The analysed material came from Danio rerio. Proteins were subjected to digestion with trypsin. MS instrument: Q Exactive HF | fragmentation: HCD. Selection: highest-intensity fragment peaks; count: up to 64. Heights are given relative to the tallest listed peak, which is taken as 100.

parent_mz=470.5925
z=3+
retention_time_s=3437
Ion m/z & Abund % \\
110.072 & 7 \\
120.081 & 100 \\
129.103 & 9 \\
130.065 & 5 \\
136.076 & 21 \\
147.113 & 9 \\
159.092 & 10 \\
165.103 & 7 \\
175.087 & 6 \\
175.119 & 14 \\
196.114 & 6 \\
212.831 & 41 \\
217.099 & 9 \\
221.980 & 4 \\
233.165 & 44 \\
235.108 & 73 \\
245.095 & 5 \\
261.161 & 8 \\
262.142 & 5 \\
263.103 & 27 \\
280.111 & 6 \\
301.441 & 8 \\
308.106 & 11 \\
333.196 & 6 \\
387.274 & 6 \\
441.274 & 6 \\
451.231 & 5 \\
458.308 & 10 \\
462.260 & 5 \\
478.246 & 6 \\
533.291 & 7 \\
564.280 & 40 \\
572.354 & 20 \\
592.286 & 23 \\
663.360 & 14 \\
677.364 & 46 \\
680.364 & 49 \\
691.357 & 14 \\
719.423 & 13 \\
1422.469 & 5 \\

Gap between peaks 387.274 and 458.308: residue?
The two peaks differ by 71.034; this matches alanine (A), residue mass 71.037.

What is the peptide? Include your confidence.
1. RGYTNVFNALVR (99%)

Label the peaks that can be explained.
175.119 y1; 387.274 y3; 458.308 y4; 572.354 y5; 719.423 y6; 478.246 b4; 592.286 b5; 691.357 b6; 663.360 a6; 120.081 immonium F; 136.076 immonium Y

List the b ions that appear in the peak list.
b4, b5 and b6.

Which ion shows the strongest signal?
m/z 120.081 is identified as immonium F, representing the immonium ion of phenylalanine.